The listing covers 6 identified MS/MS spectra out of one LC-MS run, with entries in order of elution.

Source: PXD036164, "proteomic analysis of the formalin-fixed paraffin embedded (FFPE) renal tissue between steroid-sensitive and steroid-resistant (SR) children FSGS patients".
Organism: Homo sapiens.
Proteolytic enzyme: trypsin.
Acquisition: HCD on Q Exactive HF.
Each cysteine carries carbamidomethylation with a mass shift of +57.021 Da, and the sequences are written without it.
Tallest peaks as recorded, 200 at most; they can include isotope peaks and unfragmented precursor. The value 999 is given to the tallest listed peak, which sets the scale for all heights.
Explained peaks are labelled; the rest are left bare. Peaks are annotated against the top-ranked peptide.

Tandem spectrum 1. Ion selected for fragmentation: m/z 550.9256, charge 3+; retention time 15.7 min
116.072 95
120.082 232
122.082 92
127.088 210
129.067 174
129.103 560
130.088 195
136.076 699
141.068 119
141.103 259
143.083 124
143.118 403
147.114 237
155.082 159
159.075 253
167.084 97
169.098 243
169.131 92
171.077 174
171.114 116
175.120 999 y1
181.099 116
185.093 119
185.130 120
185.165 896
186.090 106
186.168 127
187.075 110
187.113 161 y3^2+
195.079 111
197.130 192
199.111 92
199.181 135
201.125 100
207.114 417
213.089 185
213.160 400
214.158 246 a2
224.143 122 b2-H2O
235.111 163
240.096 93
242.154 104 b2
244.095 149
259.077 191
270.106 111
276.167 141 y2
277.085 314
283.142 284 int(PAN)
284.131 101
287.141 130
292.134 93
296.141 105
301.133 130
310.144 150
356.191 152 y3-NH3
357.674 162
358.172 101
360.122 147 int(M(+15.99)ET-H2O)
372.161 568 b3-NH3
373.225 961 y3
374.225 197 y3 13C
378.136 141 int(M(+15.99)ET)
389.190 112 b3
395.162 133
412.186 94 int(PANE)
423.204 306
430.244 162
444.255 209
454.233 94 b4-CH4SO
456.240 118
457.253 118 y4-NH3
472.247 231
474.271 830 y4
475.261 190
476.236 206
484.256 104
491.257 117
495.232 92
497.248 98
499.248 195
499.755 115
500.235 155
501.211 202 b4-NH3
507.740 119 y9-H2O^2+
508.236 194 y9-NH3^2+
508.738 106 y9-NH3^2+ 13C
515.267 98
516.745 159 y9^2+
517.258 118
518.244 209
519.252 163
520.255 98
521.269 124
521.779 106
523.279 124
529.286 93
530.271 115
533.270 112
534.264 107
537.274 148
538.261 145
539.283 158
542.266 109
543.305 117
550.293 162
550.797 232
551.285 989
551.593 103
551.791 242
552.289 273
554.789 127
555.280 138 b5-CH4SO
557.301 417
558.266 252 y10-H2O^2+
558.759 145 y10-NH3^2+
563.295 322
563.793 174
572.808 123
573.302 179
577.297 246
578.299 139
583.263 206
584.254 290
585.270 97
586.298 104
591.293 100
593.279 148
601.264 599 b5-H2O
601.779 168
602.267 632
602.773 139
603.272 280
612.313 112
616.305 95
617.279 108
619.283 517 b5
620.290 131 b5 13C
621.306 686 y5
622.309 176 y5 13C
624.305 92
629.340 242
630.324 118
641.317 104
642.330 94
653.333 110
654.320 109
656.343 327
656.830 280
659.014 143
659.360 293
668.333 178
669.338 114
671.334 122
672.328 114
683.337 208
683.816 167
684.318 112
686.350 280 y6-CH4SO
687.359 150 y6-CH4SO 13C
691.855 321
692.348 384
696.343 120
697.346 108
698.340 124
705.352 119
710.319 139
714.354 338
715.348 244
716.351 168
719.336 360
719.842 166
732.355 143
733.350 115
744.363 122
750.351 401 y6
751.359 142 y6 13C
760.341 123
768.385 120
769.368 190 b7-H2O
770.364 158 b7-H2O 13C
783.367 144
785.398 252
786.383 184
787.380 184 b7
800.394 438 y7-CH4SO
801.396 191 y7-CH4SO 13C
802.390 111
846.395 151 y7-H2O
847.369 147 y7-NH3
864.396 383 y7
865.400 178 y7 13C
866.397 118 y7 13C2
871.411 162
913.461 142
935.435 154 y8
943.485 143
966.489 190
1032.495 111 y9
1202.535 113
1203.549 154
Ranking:
#1 QLM(+15.99)ETPANEM(+15.99)TPTR: 99%
Modified residues: oxidation on M3 and oxidation on M10 | Molecular formula: C66H111N19O26S2 | Monoisotopic mass: 1649.7389 Da | Source protein: Cytosol aminopeptidase (LAP3, P28838) | Precursor neutral mass: 1649.755 Da

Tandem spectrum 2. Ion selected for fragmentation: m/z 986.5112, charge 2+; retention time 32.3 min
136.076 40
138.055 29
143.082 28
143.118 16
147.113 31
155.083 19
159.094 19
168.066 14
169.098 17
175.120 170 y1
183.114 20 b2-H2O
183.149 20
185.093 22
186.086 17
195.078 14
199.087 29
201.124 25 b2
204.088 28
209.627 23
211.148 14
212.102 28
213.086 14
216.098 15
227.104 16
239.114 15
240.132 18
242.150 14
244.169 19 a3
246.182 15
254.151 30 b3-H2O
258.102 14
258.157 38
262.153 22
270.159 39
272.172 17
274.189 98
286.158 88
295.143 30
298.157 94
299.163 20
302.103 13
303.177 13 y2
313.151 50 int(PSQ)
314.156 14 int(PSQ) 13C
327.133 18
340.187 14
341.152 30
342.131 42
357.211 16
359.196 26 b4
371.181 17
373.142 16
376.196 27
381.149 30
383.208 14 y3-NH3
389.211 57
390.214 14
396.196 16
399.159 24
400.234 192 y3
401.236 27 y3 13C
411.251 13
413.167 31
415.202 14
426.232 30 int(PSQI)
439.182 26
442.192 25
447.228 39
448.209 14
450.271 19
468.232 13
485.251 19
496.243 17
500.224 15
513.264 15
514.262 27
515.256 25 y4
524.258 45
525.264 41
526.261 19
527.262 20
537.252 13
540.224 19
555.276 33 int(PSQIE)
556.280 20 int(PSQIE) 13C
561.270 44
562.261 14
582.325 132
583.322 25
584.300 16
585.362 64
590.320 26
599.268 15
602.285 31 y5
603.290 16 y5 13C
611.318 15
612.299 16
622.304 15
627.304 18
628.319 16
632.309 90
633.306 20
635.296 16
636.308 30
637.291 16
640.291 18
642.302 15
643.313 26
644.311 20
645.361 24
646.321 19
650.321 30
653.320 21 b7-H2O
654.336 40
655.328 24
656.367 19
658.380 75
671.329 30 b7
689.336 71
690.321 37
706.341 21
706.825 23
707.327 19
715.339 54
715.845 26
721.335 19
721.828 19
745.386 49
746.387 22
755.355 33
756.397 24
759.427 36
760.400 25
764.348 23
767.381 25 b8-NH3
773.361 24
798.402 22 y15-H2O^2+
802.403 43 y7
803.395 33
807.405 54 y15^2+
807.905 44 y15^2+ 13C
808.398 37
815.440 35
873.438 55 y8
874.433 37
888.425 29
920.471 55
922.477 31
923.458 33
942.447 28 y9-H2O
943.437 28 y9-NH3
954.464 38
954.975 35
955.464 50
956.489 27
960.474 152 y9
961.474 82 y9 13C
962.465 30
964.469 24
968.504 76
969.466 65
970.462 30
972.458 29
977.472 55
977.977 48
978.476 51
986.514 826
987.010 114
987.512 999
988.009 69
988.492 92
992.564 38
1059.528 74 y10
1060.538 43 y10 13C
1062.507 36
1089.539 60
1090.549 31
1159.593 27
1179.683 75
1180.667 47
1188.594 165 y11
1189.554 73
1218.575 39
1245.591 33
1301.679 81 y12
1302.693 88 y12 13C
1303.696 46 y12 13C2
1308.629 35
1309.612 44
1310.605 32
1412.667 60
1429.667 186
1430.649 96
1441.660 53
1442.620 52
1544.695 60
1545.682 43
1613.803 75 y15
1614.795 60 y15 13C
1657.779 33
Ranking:
#1 LSASPSQIEVSALSSDPQR: 99%
Modified residues: none | Molecular formula: C82H138N24O32 | Monoisotopic mass: 1970.9909 Da | Source protein: Solute carrier organic anion transporter family member 4C1 (SLCO4C1, Q6ZQN7) | Precursor neutral mass: 1971.008 Da

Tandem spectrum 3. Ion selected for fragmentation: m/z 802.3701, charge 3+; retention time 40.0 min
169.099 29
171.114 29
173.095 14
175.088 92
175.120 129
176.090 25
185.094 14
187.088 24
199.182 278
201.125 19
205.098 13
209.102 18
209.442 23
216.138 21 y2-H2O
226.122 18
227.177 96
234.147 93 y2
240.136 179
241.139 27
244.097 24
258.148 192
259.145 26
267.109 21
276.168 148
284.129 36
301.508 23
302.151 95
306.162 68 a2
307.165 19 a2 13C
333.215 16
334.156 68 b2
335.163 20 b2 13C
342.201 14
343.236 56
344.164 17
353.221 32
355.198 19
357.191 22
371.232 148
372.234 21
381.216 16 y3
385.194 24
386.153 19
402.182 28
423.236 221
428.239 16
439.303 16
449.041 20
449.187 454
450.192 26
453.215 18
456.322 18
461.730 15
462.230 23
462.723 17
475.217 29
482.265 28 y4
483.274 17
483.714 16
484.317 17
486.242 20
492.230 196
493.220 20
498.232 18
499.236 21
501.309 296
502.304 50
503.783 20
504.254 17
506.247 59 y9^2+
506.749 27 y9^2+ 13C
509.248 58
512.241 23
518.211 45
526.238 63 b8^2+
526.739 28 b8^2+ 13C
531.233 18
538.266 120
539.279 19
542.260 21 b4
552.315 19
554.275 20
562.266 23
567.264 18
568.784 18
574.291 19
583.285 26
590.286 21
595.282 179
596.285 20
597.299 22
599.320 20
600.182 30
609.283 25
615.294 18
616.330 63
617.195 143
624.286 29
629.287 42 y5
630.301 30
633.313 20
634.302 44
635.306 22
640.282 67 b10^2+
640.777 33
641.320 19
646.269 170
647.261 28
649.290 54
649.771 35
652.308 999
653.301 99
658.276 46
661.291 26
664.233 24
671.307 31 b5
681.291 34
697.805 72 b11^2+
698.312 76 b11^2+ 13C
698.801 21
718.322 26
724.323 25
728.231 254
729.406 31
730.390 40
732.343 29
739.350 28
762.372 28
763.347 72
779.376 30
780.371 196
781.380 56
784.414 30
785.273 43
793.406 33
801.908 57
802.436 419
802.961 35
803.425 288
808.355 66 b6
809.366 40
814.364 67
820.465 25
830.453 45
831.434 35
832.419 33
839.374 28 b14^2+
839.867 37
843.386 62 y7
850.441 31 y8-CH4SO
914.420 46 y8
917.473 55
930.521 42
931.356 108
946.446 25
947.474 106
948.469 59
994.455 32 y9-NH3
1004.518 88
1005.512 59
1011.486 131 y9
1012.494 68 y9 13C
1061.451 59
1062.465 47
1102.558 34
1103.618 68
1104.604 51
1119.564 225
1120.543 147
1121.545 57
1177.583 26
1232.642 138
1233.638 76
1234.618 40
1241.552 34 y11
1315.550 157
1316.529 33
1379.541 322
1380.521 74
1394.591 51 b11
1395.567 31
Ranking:
#1 FWAHEHWGLDDPADVM(+15.99)TFSK: 90%
Modified residues: oxidation on M16 | Molecular formula: C111H149N27O32S | Monoisotopic mass: 2404.0583 Da | Source protein: 4-aminobutyrate aminotransferase, mitochondrial (ABAT, P80404) | Precursor neutral mass: 2404.088 Da
Probably mixed in: GSLLIDSSTIDPAVSK (2+, m/z 801.94): 258.148 [b3], 333.215 [y3], 371.232 [b4], 484.317 [b5], 501.309 [y5], 616.330 [y6], 1119.564 [y11], 1232.642 [y12]

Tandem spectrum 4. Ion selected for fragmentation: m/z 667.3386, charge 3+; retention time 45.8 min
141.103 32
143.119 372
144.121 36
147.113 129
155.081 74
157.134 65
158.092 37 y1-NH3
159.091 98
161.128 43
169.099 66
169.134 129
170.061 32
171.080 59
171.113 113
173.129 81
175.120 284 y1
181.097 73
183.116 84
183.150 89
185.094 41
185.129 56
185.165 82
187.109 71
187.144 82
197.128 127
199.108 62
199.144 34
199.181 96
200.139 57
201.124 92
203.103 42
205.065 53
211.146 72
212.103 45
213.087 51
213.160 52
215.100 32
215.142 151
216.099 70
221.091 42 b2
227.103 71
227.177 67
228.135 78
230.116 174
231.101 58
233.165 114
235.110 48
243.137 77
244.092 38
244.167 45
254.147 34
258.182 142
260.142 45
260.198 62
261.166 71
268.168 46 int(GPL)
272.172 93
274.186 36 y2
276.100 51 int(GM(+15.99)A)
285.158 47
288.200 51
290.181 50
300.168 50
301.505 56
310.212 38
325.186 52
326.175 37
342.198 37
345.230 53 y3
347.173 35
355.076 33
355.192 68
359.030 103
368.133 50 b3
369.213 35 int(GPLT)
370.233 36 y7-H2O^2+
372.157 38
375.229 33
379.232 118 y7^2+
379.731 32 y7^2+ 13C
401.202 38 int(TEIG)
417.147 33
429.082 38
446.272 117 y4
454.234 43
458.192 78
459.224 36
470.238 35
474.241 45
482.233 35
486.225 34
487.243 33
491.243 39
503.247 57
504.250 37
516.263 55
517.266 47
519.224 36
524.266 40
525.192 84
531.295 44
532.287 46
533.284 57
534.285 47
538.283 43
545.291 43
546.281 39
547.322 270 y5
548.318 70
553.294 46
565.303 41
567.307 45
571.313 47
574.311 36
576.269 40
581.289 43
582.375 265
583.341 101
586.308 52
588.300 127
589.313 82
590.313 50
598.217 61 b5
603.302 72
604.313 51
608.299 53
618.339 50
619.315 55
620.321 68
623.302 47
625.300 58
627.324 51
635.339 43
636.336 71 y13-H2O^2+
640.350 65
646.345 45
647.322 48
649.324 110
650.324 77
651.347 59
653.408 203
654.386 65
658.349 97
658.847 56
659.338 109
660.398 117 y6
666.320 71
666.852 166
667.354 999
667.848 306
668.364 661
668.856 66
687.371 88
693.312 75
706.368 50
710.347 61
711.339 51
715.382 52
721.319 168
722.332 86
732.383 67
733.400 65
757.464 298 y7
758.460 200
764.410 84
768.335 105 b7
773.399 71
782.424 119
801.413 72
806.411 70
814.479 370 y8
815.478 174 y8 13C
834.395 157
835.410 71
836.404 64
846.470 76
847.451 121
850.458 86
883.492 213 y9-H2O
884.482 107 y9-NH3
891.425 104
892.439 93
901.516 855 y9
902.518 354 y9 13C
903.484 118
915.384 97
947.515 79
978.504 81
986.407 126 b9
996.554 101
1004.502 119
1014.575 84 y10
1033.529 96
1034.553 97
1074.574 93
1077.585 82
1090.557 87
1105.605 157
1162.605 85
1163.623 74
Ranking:
#1 YGM(+15.99)TEIGM(+15.99)ALSGPLTTAVR: 99%
Modified residues: oxidation on M3 and oxidation on M8 | Molecular formula: C85H142N22O29S2 | Monoisotopic mass: 1998.9754 Da | Source protein: Malonate--CoA ligase ACSF3, mitochondrial (ACSF3, Q4G176) | Precursor neutral mass: 1998.994 Da

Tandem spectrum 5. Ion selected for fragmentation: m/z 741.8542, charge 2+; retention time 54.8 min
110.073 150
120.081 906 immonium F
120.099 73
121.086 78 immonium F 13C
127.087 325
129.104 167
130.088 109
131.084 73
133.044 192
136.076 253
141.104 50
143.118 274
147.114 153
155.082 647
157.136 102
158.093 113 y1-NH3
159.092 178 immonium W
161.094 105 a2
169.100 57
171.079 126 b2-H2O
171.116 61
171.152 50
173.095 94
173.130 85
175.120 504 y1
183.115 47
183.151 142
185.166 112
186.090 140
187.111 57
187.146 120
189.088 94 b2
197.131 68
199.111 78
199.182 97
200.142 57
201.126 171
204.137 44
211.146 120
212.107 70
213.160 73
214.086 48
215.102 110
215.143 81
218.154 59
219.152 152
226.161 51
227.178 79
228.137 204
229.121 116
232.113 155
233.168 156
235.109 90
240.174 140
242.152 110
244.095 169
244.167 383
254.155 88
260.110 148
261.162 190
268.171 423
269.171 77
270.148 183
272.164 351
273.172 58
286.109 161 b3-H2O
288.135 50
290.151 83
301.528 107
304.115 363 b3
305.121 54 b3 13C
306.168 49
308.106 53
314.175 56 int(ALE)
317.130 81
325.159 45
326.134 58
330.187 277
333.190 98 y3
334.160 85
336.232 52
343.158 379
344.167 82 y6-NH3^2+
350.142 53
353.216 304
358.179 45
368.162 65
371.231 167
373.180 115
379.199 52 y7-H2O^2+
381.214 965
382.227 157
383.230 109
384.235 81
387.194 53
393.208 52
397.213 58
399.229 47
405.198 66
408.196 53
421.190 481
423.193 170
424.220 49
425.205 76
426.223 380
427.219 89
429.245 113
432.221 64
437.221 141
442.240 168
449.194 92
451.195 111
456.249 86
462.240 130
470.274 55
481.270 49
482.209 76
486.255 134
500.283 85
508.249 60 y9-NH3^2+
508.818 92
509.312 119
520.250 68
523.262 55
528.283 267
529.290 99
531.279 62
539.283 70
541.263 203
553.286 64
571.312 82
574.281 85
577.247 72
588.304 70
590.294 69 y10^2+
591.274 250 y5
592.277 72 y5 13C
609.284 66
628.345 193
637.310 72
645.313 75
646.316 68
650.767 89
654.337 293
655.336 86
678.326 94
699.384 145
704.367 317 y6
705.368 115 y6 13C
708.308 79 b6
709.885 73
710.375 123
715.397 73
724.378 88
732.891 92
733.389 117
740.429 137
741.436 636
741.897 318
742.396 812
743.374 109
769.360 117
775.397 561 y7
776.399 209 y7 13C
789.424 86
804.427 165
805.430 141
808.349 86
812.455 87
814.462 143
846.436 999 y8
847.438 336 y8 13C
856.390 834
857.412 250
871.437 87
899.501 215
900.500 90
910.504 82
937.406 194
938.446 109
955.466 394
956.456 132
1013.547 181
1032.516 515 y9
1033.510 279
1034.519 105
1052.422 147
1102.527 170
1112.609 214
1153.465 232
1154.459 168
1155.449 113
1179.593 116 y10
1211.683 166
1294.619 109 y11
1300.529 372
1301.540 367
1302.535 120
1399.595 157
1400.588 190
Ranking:
#1 TSDFWAALEEASR: 99%
Modified residues: none | Molecular formula: C65H95N17O23 | Monoisotopic mass: 1481.6787 Da | Source protein: Glutamyl aminopeptidase (ENPEP, Q07075) | Precursor neutral mass: 1481.694 Da
Probably mixed in: TALPTSGSSAGELELLAGEVPAR (3+, m/z 742.73): 383.230 [b4], 571.312 [b6], 628.345 [y6], 699.384 [y7]

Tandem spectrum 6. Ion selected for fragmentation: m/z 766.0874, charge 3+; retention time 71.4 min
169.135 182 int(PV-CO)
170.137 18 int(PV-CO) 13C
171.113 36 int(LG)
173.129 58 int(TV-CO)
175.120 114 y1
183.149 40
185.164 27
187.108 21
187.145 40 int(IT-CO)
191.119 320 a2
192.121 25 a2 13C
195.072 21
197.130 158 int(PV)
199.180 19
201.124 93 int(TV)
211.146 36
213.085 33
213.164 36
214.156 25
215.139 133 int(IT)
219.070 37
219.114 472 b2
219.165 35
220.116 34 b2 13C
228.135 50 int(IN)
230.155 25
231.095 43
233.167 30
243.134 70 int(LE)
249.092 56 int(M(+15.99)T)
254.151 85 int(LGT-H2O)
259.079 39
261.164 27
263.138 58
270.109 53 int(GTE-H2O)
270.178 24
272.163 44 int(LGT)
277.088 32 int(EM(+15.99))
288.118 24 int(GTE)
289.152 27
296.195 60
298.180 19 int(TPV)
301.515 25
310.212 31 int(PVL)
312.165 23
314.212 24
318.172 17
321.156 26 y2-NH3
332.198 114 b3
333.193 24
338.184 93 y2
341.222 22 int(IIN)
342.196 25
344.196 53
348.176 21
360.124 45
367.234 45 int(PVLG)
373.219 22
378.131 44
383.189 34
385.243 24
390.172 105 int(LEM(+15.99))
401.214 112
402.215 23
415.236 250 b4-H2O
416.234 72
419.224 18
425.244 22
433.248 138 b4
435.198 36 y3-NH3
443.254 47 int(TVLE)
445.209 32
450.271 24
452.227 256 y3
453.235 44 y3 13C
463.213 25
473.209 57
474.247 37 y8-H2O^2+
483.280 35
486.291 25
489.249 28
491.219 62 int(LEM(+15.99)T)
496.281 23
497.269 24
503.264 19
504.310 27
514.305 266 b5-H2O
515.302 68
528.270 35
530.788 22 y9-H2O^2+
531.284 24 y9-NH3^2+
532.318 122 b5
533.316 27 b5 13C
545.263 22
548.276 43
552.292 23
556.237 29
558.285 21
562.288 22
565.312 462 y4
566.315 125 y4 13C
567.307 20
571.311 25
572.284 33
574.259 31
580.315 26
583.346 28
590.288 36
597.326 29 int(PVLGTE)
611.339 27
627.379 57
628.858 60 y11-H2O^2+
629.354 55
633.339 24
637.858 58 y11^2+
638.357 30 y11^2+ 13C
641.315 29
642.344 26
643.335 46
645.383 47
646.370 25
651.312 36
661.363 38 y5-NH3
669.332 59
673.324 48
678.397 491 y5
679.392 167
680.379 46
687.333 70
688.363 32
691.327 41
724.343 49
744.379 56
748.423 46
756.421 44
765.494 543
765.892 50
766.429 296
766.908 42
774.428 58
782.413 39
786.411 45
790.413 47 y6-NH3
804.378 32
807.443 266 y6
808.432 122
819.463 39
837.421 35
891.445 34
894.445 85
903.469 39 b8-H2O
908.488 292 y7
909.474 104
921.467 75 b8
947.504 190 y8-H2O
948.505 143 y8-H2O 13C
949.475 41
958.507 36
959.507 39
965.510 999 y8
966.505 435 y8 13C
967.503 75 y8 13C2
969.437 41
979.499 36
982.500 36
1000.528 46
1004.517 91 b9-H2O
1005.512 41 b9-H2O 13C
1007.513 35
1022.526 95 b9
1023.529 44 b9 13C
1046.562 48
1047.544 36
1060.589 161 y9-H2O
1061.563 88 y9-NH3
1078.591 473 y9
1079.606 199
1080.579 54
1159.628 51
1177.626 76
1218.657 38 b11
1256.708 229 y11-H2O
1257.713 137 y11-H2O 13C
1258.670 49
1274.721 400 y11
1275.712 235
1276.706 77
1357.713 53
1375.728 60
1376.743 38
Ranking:
#1 AFITVLEM(+15.99)TPVLGTEIINYR: 99%
Modified residues: oxidation on M8 | Molecular formula: C105H170N24O31S | Monoisotopic mass: 2295.2185 Da | Source protein: Gephyrin (GPHN, Q9NQX3) | Precursor neutral mass: 2295.240 Da